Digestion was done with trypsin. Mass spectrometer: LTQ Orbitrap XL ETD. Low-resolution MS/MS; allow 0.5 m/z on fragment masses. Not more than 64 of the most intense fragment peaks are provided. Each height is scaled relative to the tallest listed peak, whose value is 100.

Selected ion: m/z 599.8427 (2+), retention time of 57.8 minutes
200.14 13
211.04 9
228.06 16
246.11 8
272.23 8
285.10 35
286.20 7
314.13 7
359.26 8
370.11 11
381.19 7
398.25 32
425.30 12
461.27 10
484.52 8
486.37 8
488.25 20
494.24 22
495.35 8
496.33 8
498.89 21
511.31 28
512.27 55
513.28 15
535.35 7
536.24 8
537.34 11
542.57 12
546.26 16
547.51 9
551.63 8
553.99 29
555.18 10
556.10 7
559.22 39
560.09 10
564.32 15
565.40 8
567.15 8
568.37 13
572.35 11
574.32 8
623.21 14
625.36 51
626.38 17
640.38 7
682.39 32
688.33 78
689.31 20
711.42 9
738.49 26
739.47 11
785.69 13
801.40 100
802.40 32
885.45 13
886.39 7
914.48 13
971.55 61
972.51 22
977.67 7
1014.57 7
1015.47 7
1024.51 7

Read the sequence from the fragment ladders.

The precursor appears at m/z 599.8427 with charge 2+; its neutral mass is 1197.671 Da.

y series, read from the C-terminus, starting from water plus a proton (19.018):
y2 246.11: +227.09 = a gap that may be A + R, or K/Q + V, or L/I + N (this step gives no order)
y3 359.26: +113.15 = L/I
y4 488.25: +128.99 = E
y5 559.22: +70.97 = A
y6 688.33: +129.11 = E
y7 801.40: +113.07 = L/I
y8 914.48: +113.08 = L/I
y9 971.55: +57.07 = G
How far from the last y ion to MH+? 227.13 = a gap that may be A + R, or K/Q + V, or L/I + N (this step gives no order)

Start at 1.007 (a proton) and follow the b series from the N-terminus:
b2 228.06: +227.05 = a gap that may be A + R, or K/Q + V, or L/I + N (this step gives no order)
b3 285.10: +57.04 = G
b4 398.25: +113.15 = L/I
b5 511.31: +113.06 = L/I
b6 640.38: +129.07 = E
b7 711.42: +71.04 = A
b? 1024.51: +313.09 = a gap, not read here
Spacing between the final b ion and MH+ minus water: 156.16 = R

Between the cleavages of b 1024.51 and y 246.11, by the precursor mass: 70.93 = A

What the steps support is [gap 227.05]GLLEAELAR; they leave the rest open. L is written for L/I.

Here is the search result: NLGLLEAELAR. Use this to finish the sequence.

NL weighs 227.127, for the gap of 227.05.
The whole peptide comes to 1197.672 Da, against 1197.671 measured.

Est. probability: 0.99
Labelled peaks: 200.14 = a2 | 211.04 = b2-NH3 | 228.06 = b2 | 246.11 = y2 | 285.10 = b3 | 359.26 = y3 | 370.11 = a4 | 381.19 = b4-NH3 | 398.25 = b4 | 486.37 = y9²⁺ | 488.25 = y4 | 494.24 = b5-NH3 | 495.35 = b5-NH3 isotope | 511.31 = b5 | 559.22 = y5 | 560.09 = y5 isotope | 623.21 = b6-NH3 | 640.38 = b6 | 688.33 = y6 | 689.31 = y6 isotope | 711.42 = b7 | 801.40 = y7 | 802.40 = y7 isotope | 914.48 = y8 | 971.55 = y9 | 972.51 = y9 isotope | 1024.51 = b10